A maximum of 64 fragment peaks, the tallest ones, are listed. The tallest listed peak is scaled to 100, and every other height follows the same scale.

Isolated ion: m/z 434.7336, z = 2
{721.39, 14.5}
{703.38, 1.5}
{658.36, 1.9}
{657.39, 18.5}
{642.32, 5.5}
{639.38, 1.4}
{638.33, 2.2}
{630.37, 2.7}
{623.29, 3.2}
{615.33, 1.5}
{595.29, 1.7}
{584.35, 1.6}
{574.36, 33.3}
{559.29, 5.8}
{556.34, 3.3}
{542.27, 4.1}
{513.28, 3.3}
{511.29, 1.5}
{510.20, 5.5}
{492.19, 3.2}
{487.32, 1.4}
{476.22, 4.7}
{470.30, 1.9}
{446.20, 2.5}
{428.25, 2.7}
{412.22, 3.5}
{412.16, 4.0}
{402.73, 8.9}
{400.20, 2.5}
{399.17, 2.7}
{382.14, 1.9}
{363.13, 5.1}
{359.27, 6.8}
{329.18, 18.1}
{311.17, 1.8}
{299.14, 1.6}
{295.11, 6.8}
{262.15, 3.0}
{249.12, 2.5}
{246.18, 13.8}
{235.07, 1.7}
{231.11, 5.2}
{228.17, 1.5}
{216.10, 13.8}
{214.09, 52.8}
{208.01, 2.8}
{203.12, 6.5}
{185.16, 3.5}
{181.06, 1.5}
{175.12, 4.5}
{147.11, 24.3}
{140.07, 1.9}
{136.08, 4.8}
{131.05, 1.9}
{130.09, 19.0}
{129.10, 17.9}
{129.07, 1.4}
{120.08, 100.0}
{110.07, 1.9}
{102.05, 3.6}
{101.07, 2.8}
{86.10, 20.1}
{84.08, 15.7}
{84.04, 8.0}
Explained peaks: y1 +K 147.11, y2 +V 246.18, y3 +L 359.27, y4 +Q 487.32, y5 +S 574.36, y6 +M(ox) 721.39, b2 +FM(ox) 295.11, b3 +S 382.14, b4 +Q 510.20, b5 +L 623.29, y1-H2O 129.10, y1-NH3 130.09, y2-H2O 228.17, y4-NH3 470.30, y5-H2O 556.34, y6-CH4SO 657.39, y6-H2O 703.38, b2-CH4SO 231.11, b4-CH4SO 446.20, b4-H2O 492.19, b5-CH4SO 559.29, b6-CH4SO 658.36, a5 595.29, precursor-CH4SO++ 402.73, internal-SQ 216.10, internal-M(ox)S 235.07, internal-SQL-H2O 311.17, internal-SQL 329.18, internal-M(ox)SQ 363.13, internal-SQLV 428.25, internal-M(ox)SQL 476.22, imm(Q-NH3) 84.04, imm(K-NH3) 84.08, imm(L/I) 86.10, imm(Q) 101.07, imm(F) 120.08
Match: FM(ox)SQLVK (99%)
Mods: oxidation on M2
Theoretical neutral mass: 867.4524 Da
Bond coverage: 6 of 6
Precursor neutral mass: 867.453 Da
Order not fixed by the main ion series: none

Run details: Biological source: Lathyrus oleraceus. Conditions of this sample: material: chloroplast membrane fraction; extract: sucrose gradient membrane fraction, in-gel tryptic digest. Digestion protease: trypsin. MS instrument: Orbitrap Eclipse.